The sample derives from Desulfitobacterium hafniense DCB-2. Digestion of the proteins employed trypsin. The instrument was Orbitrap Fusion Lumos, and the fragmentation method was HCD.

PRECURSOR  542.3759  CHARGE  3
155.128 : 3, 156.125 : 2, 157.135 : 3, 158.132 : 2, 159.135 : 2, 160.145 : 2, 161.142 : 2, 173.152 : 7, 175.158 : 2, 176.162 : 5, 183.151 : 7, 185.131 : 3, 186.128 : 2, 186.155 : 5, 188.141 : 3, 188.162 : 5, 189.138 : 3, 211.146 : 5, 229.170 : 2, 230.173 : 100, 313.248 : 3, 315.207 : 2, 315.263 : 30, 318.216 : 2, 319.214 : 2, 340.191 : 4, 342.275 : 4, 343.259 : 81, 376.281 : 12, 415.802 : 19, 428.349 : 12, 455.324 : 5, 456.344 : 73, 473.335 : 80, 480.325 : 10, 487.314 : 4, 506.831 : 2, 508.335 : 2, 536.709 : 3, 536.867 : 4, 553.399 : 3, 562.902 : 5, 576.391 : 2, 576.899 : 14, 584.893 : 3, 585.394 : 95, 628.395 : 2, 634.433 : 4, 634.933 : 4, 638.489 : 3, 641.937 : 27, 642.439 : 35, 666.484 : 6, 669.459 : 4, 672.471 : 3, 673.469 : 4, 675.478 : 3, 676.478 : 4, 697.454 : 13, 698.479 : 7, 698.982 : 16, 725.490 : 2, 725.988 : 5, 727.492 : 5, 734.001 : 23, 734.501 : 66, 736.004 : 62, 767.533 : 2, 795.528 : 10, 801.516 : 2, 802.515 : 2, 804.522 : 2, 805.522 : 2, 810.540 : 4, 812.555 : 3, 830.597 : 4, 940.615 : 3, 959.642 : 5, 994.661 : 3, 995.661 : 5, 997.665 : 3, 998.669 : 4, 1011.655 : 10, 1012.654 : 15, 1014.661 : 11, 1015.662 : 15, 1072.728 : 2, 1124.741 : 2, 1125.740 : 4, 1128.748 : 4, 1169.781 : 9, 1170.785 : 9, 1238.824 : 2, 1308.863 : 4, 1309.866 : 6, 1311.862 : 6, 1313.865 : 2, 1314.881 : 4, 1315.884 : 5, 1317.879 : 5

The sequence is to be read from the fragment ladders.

The precursor ion at m/z 542.3759 carries charge 3+, so its neutral mass is 1624.106 Da.

y series (read from the C-terminus; start 19.018, water plus a proton):
y1 376.281: +357.263 = K(+229.16)
y2 473.335: +97.054 = P
y3 830.597: +357.262 = K(+229.16)
y4 959.642: +129.045 = E
y5 1072.728: +113.086 = L/I
y6 1169.781: +97.053 = P
Last y -> MH+ (whole peptide): 455.33 = tentatively L/I + L/I, after taking off the terminal +229.16

From the N-terminus, the b series, with one proton (1.007) as its origin:
b1 343.259: +342.252 = L/I with the terminal +229.16
b2 456.344: +113.085 = L/I
b3 553.399: +97.055 = P
b4 666.484: +113.085 = L/I
b5 795.528: +129.044 = E
Step from the last b ion to MH+ less water: 811.57 = an unassigned stretch

The peptide comes out as [TMT6plex]-LLPIEK[TMT6plex]PK[TMT6plex], calculated mass 1624.090 Da. The steps do not tell L from I, so the letters chosen there are not shown by the ladders.

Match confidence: almost certain
Marked peaks:
- y1, 376.28
- y2, 473.34
- y3, 830.60
- y3²⁺, 415.80
- y4, 959.64
- y4²⁺, 480.33
- y5, 1072.73
- y5²⁺, 536.87
- y6, 1169.78
- y6²⁺, 585.39
- y7²⁺, 641.94
- b1, 343.26
- b2, 456.34
- b3, 553.40
- b4, 666.48
- b5, 795.53
- b6²⁺, 576.90
- y2-H2O, 455.32
- y6-H2O²⁺, 576.39
- a1, 315.26
- a2, 428.35
- a4, 638.49
- a5, 767.53
- internal LP-CO, 183.15
- internal LP, 211.15
- internal PIE, 340.19
- internal EK[TMT6plex], 487.31
- internal PIEK[TMT6plex], 697.45
- tag ion, 230.17
- y7²⁺ isotope, 642.44
- y6 isotope, 1170.79